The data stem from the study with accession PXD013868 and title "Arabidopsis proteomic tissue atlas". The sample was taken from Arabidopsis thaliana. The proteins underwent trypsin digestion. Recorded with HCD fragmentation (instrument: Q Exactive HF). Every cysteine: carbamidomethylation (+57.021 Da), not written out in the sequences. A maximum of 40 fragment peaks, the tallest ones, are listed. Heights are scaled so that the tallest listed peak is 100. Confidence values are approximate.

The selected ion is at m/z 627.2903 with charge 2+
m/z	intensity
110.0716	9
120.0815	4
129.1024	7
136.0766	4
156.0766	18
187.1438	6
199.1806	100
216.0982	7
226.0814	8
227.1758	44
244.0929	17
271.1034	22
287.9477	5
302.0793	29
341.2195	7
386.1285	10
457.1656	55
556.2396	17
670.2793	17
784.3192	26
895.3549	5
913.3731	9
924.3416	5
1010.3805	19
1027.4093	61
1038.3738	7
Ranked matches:
1) LLNENNVADDH 99%
Molecular formula: C51H80N16O21
Matched intensity: 87%
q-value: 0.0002
What each peak is: [(199.1806, "a2"), (1027.4093, "y9"), (457.1656, "y4"), (227.1758, "b2"), (784.3192, "y7"), (271.1034, "y2"), (1010.3805, "y9-NH3"), (156.0766, "y1"), (670.2793, "y6"), (244.0929, "internal-NE"), (556.2396, "y5"), (386.1285, "y3"), (110.0716, "imm. H"), (913.3731, "y8"), (226.0814, "internal-NE-H2O"), (216.0982, "internal-NE-CO"), (341.2195, "b3"), (895.3549, "y8-H2O")]